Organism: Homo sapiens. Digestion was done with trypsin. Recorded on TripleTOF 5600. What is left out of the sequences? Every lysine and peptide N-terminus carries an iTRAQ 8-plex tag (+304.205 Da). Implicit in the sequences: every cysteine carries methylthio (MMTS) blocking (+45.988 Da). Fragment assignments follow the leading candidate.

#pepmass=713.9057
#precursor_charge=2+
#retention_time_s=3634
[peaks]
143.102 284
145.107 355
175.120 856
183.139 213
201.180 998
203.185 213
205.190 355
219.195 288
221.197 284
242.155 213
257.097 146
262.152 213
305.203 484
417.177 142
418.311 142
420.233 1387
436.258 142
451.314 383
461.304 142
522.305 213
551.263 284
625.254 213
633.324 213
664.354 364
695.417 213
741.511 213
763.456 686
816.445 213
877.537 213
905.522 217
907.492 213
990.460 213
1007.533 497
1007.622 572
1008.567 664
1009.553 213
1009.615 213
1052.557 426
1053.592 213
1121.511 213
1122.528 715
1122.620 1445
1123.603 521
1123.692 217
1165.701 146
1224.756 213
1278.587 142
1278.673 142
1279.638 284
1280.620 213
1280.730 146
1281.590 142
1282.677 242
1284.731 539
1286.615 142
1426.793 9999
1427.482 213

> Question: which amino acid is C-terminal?
Arginine, written R.

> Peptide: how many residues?
9 residues in total.

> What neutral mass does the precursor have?
The calculation (m/z − 1.00728) × 2 returns 1425.797 Da.

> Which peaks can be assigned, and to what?
175.120 [y1 +R], 262.152 [y2 +S], 522.305 [y4 +FI], 763.456 [y6 +LQ], 420.233 [b1 +D], 664.354 [b3 +MI], 905.522 [b5 +LQ], 1052.557 [b6 +F], 633.324 [y5-NH3]

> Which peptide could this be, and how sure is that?
DMILQFISR
Confidence in the match: secure, 99%

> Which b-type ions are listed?
b1, b3, b5 and b6.